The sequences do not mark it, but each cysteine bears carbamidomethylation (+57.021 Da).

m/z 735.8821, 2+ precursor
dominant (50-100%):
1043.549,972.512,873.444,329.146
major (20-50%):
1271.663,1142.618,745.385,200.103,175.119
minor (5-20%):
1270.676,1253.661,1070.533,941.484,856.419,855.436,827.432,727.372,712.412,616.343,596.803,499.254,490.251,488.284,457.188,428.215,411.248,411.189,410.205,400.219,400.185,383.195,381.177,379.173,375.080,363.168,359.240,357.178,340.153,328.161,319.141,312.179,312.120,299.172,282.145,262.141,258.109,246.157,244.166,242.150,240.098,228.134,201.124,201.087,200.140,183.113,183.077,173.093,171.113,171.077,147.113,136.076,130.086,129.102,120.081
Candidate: AQQ[+0.9840]VAVQEQEIAR, probability 95%
PTMs: deamidation on Q3
Mass error: +1.5 ppm
Species: Homo sapiens
Measured neutral mass: 1469.750 Da
Order taken from the database: A1-Q2
Peak annotations: 175.12 -> y1 | 246.16 -> y2 | 359.24 -> y3 | 488.28 -> y4 | 616.34 -> y5 | 745.39 -> y6 | 873.44 -> y7 | 972.51 -> y8 | 1043.55 -> y9 | 1142.62 -> y10 | 1271.66 -> y11 | 200.10 -> b2 | 329.15 -> b3 | 428.22 -> b4 | 499.25 -> b5 | 856.42 -> y7-NH3 | 1253.66 -> y11-H2O | 183.08 -> b2-NH3 | 312.12 -> b3-NH3 | 410.21 -> b4-H2O | 411.19 -> b4-NH3 | 400.22 -> a4 | 727.37 -> precursor-NH3++ | 171.11 -> int VA | 200.14 -> int VQ-CO | 228.13 -> int VQ | 258.11 -> int QQ[+0.9840] | 299.17 -> int AVQ | 357.18 -> int QQ[+0.9840]V

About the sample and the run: Species: Homo sapiens. Experimental condition: clinical group: histologically normal; time: fetal; material: brain; extract: basic reversed-phase peptide fractionation; method: basic reversed-phase fractionation, LTQ Orbitrap Elite; fraction: 05. Protein cleavage by trypsin. MS2 fragmentation method: HCD.